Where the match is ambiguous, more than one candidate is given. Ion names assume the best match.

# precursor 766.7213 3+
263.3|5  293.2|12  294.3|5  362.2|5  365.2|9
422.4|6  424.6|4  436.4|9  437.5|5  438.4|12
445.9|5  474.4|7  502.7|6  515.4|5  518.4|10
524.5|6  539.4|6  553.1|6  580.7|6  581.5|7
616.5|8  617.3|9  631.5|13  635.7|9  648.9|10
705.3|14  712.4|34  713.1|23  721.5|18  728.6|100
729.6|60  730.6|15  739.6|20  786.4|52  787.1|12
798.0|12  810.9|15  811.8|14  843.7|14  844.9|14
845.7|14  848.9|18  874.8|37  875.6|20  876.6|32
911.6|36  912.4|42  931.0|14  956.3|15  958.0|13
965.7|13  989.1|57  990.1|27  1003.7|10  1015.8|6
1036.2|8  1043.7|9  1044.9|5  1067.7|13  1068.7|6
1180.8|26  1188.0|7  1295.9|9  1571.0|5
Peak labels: 518.4 is y(5) | 631.5 is y(6) +I | 728.6 is y(7) +P | 365.2 is y(7)(2+) | 1003.7 is y(9) +KF | 502.7 is y(9)(2+) | 616.5 is y(11)(2+) +LD | 810.9 is y(14)(2+) +M[Oxidation]QL | 874.8 is y(15)(2+) +Q | 931.0 is y(16)(2+) +L | 438.4 is b(3) +[Formyl]-FFD | 1067.7 is b(8) | 1180.8 is b(9) +L | 1295.9 is b(10) +D | 712.4 is b(11)(2+) +K | 1571.0 is b(12) +F | 786.4 is b(12)(2+) | 729.6 is y(7)+i | 1068.7 is b(8)+i
Proposed peptides:
1. [Formyl]-FFDLQM[Oxidation]QLLDKFPIEGGQK, probability 85%
PTMs: formylation on the N-terminus and oxidation on M6; Molecular formula: C106H160N24O31S; Monoisotopic mass: 2297.1402 Da; Precursor error: +0.8 ppm; Intensity explained: 42%; From protein: SH3 and PX domain-containing protein 2A (SH3PXD2A, Q5TCZ1); Residues: 47-65; Protein's organism: Homo sapiens; Measured neutral mass: 2297.142 Da; Order not fixed by the main ion series: F1-D3, M6-L8, E15-K19

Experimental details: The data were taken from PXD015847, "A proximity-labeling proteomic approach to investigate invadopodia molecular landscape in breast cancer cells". Biological source: Homo sapiens. Experimental condition: strain: MDA-MB-231; material: cells; extract: avidin pulldown of biotinylated proteins. Proteolysis: trypsin. The experiment used LTQ Orbitrap Velos as its mass spectrometer. Fragment tolerance: 0.5 m/z.